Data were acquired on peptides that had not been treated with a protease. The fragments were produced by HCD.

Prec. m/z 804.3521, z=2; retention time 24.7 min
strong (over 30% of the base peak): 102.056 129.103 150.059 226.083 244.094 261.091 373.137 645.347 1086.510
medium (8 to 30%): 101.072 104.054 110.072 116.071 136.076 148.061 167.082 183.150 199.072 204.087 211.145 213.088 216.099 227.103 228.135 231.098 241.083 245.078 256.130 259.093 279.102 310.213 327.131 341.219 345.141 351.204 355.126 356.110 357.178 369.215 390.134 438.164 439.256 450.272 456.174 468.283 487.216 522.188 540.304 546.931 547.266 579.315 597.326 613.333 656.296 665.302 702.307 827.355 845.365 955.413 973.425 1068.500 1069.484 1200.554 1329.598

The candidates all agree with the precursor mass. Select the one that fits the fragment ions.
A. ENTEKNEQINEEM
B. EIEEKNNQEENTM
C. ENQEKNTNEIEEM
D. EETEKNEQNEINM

Chosen: A (ENTEKNEQINEEM).

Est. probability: 99%
Assignments: immonium Q (101.072), a1 (102.056), immonium M (104.054), y1 (150.059), int TE-H2O (213.088), a2 (216.099), b2-H2O (226.083), int IN (228.135), int TE (231.098), int EE-H2O (241.083), b2 (244.094), int EE (259.093), y2-H2O (261.091), y2 (279.102), b3-H2O (327.131), b3 (345.141), int NEE-H2O (355.126), int INE (357.178), int NEE (373.137), y3-H2O (390.134), b4-H2O (456.174), b8^2 (487.216), y4 (522.188), b11-H2O^2 (656.296), b11^2 (665.302), b7-H2O (827.355), b7 (845.365), b8-H2O (955.413), b8 (973.425), b9-H2O (1068.500), b9-NH3 (1069.484), b9 (1086.510), b10 (1200.554), b11 (1329.598)